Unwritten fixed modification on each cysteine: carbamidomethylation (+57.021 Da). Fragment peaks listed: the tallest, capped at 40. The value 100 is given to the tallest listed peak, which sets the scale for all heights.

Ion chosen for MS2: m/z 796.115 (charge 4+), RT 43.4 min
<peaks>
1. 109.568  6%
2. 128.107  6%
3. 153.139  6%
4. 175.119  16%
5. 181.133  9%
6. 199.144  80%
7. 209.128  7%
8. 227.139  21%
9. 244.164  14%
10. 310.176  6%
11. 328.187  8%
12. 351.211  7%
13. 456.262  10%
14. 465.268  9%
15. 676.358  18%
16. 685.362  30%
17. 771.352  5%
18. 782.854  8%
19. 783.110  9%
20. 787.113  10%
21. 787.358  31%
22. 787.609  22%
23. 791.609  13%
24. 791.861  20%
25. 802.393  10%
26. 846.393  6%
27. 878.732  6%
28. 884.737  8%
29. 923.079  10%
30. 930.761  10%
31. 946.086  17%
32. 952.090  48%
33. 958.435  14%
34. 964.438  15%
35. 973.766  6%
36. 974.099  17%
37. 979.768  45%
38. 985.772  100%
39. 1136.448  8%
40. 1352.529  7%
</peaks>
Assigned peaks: {"y1 +R": 175.119, "y3 2+ +RR": 244.164, "y5 2+ +VD": 351.211, "y7 2+ +LD": 465.268, "y11 2+": 685.362, "y13 2+ +SM[+15.9949]": 802.393, "y21 3+": 846.393, "y22 3+ +D": 884.737, "y23 3+ +D": 923.079, "y24 3+ +S": 952.090, "y25 3+ +T": 985.772, "b2 +[+42.0106]-AL": 227.139, "b3 +T": 328.187, "y7-H2O 2+": 456.262, "y11-H2O 2+": 676.358, "b2-H2O": 209.128, "b3-H2O": 310.176, "a2": 199.144, "parent-H2O 4+": 791.609, "parent-NH3 4+": 791.861}
Hits:
1. [+42.0106]-ALTSDDDRPYADTDSM[+15.9949]PEVDLDVDRRR (confidence 0.40)
2. another sequence or form (confidence 0.60)

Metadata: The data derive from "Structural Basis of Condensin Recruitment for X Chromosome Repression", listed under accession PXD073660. Sampled organism(s): Caenorhabditis elegans. The sample: treatment: BS3 cross-linking; dose: 0.5 mM BS3; extract: in-gel trypsin digest of cross-linked bands. The enzyme used for digestion was trypsin. Acquisition instrument: Orbitrap Ascend.